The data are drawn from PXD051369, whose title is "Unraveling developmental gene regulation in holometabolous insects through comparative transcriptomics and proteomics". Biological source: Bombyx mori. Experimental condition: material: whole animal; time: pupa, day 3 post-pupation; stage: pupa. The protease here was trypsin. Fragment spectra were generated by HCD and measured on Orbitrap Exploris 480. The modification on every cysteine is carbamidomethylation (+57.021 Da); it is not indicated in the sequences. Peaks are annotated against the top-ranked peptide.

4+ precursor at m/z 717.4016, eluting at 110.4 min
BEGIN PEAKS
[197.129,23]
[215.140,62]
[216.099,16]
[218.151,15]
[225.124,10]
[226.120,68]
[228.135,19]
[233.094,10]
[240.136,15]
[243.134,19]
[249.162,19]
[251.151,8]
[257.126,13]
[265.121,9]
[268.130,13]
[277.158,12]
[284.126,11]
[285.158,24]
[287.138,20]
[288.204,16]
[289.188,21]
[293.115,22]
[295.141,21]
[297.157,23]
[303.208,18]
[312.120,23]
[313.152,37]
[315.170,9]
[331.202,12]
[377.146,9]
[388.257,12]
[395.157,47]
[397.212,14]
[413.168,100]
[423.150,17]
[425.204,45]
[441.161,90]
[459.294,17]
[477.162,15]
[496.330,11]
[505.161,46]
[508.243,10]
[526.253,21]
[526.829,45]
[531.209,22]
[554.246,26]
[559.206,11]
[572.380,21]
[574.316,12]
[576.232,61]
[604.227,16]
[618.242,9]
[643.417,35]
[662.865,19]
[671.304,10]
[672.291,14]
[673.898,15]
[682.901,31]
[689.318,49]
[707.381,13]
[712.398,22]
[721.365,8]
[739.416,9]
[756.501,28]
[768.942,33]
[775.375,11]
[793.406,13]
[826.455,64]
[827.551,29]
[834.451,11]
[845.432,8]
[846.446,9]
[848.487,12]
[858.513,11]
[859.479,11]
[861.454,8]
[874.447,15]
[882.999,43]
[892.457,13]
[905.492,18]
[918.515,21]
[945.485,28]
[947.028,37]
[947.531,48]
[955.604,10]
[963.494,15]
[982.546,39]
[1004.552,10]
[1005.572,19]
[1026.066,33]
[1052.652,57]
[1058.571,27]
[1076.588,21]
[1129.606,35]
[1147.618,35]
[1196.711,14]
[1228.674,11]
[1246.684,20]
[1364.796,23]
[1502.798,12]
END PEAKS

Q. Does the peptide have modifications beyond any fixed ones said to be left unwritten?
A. No modification to report.

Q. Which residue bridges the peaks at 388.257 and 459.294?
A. The gap is 71.037, which matches alanine (A), residue mass 71.037.

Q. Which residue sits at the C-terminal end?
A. Lysine (K)

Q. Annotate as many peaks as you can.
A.
y2 +AK 218.151
y3 +A 289.188
y4 +V 388.257
y5 +A 459.294
y6 +L 572.380
y7 +A 643.417
y8 +L 756.501
y10 +QA 955.604
y11 +P 1052.652
y11++ 526.829
y13 +GS 1196.711
y15 +PA 1364.796
y15++ 682.901
b2 +EI 243.134
b9 892.457
b10 +A 963.494
b11 +L 1076.588
b12 +A 1147.618
b12++ 574.316
b13 +V 1246.684
b16 +QGA 1502.798
y15-H2O++ 673.898
b2-H2O 225.124
b8-H2O 775.375
b9-H2O 874.447
b10-H2O 945.485
b11-H2O 1058.571
b12-H2O 1129.606
b13-H2O 1228.674
b15-H2O++ 707.381
a2 215.140
internal AGS 216.099
internal GAP 226.120
internal IGG 228.135
internal APA 240.136
internal QGA 257.126
internal VQG 285.158
internal SPQ-H2O 295.141
internal PQA 297.157
internal SPQ 313.152

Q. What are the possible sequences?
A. {"EIGGDLAHVALAVQGAPAGSPQALALAVAAK": "very strong"}